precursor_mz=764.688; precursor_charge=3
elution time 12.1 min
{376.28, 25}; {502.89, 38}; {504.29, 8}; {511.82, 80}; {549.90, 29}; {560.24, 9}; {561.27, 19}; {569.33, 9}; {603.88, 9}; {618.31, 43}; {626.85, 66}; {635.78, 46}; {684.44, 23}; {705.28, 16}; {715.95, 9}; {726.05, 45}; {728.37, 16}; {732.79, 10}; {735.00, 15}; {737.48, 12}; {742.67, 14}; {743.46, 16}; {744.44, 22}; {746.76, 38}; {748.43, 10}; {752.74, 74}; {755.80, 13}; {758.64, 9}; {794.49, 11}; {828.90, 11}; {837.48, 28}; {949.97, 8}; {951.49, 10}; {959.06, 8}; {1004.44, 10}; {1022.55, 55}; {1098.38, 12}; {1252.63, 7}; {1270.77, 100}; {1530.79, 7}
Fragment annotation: y1 +K(+229.16) 376.28; y2 +Q 504.29; y3 +G 561.27; y4 +G 618.31; y5 +S 705.28; y8 +PYG 1022.55; y8++ 511.82; y12++ 728.37; b7 837.48; b8 +N 951.49; b9 +M(+15.99) 1098.38; b9++ 549.90; b11++ +GD 635.78; b12++ +P 684.44; b13 +Y 1530.79; b14++ +G 794.49; b18++ 959.06; y6-H2O 744.44; y8-H2O 1004.44; y9-H2O++ 560.24; b11-H2O 1252.63; b11-H2O++ 626.85; b15-H2O++ 828.90; y9++ or b10-H2O++ 569.33; prec-H2O+++ 758.64
First choice: (+229.16)-M(+15.99)GGGGTMNM(+15.99)GDPYGSGGQK(+229.16)
Certainty: 55%
Lower-ranked matches: (+229.16)-MGGGGTM(+15.99)NM(+15.99)GDPYGSGGQK(+229.16) (40%)
From protein: Splicing factor, proline- and glutamine-rich (Sfpq, Q8VIJ6)
Position in protein: 604-622
Species: Mus musculus
Observed mass: 2291.042 Da

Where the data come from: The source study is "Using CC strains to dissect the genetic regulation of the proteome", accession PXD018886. Sample origin: Mus musculus. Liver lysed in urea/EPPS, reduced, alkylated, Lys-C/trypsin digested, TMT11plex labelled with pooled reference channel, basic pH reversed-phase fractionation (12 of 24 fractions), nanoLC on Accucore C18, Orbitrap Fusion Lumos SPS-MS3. The sample: material: liver; strain: Collaborative Cross inbred strains (mixed); mixed: 10 Collaborative Cross mice of both sexes plus pooled reference channel. Enzyme: trypsin. The fragmentation method was CID, and the measurements were made on Orbitrap Fusion Lumos. MS2 resolution: low (0.5 m/z tolerance).